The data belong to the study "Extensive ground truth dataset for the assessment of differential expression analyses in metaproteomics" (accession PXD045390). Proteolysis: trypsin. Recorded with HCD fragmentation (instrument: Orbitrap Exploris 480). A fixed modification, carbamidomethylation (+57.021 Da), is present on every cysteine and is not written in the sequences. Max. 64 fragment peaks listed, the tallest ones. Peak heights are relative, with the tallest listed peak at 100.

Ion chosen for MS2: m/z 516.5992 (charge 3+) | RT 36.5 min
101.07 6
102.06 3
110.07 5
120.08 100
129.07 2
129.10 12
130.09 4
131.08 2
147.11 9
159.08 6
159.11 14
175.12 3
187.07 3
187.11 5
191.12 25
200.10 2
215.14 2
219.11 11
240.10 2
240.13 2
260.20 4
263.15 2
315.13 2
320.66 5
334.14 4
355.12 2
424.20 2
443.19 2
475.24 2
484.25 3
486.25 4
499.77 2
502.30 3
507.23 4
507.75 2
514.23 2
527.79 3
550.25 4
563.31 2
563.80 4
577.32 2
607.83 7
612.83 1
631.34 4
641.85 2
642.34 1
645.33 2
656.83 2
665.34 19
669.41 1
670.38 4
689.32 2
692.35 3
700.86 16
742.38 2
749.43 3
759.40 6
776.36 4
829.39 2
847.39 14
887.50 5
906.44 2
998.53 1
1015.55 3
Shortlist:
1. FADAQQKQENQIK - 99%
Mods: none; Matched intensity: 69%; Backbone bonds with an ion: 10 of 12; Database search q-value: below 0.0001; Neutral mass: 1546.776 Da
Fragment assignments: imm. Q (101.07), imm. E (102.06), imm. F (120.08), y1-H2O (129.10), y1-NH3 (130.09), y1 (147.11), internal AD-CO (159.08), internal AD (187.07), a2 (191.12), internal AQ (200.10), b2 (219.11), y2 (260.20), internal DAQ (315.13), b3 (334.14), internal DAQQ (443.19), y8-NH3²⁺ (499.77), y4 (502.30), y9-H2O²⁺ (563.31), y9-NH3²⁺ (563.80), y10²⁺ (607.83), y5 (631.34), y11-NH3²⁺ (656.83), y11²⁺ (665.34), y12²⁺ (700.86), y6 (759.40), y7 (887.50), y8-NH3 (998.53), y8 (1015.55)